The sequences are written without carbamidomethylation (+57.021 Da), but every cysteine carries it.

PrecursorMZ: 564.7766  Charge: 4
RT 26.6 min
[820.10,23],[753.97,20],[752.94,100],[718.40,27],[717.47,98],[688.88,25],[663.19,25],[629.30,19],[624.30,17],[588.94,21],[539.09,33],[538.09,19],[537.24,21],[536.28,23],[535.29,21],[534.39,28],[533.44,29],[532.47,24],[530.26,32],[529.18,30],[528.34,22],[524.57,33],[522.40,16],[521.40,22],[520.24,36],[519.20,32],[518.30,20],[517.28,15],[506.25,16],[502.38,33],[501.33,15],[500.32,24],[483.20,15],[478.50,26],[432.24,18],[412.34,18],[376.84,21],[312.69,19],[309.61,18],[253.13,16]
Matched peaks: y3 (432.24); y10++ (588.94); y13++ (717.47); y14++ (752.94); y14+++ (502.38); y19+++ (663.19); b6 (624.30); b6++ (312.69); b7++ (376.84); b8++ (412.34); b16++ (820.10); y4-H2O (529.18); y4-NH3 (530.26); b2-NH3 (253.13); b5-NH3 (536.28); y12++ or b14-H2O++ (688.88)
Peptide matches:
1. LRPGEAQAGAEKGEEDADKER, fairly confident
Formula: C91H150N30O37 | Theoretical neutral mass: 2255.0778 Da | Backbone bonds with an ion: 7 of 20 | From protein: J domain-containing protein (TCDM_00498, V5C1R6) | Position in protein: 150-170 | Taxon: Trypanosoma cruzi | Measured neutral mass: 2255.077 Da

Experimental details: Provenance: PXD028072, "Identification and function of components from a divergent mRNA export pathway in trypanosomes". Sample organism: Trypanosoma cruzi Dm28c. Sample details: strain: Dm28c; genotype: wild type. Proteolysis was carried out with trypsin. The mass spectrometer used for acquisition was LTQ Orbitrap XL ETD. Low-resolution MS/MS; allow 0.5 m/z on fragment masses.